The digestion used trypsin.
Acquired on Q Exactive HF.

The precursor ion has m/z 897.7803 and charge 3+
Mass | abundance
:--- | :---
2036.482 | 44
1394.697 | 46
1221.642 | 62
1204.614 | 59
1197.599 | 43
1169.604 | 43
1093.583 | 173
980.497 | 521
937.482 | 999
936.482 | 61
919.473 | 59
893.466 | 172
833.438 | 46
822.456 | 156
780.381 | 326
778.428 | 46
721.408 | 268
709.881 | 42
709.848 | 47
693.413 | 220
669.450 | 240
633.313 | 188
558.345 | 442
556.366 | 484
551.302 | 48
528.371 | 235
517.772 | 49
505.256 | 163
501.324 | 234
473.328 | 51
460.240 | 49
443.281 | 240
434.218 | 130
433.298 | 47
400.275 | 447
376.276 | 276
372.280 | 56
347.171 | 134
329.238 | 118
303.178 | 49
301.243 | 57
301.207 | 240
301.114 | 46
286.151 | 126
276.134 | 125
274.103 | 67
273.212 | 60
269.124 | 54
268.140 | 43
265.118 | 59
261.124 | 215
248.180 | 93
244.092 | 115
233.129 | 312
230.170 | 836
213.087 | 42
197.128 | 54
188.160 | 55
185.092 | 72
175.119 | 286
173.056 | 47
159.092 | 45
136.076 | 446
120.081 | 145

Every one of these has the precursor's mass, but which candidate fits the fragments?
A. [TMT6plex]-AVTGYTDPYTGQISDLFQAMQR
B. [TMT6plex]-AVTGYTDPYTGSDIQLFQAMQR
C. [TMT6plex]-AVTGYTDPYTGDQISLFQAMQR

Chosen: C ([TMT6plex]-AVTGYTDPYTGDQISLFQAMQR). The b and y ion matches total 15 for A, 15 for B and 18 for C.

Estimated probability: 99%
Peak labels: 937.482 = b7; 230.170 = cleaved tag; 980.497 = y8; 400.275 = b2; 136.076 = immonium Y; 558.345 = b4; 780.381 = y6; 233.129 = int PY-28; 175.119 = y1; 721.408 = b5; 301.207 = b1; 501.324 = b3; 693.413 = a5; 261.124 = int PY; 633.313 = y5; 1093.583 = y9; 893.466 = y7; 505.256 = y4; 822.456 = b6; 120.081 = immonium F; 347.171 = int FQA; 434.218 = y3; 286.151 = y2-17; 276.134 = int FQ; 244.092 = int DQ; 185.092 = int DP-28; 274.103 = int TGD; 1221.642 = y10; 273.212 = a1; 919.473 = b7-18; 265.118 = int YT; 1204.614 = y10-17; 372.280 = a2; 473.328 = a3; 303.178 = y2; 173.056 = int GD; 301.114 = int GDQ; 1197.599 = b9; 1169.604 = a9; 213.087 = int DP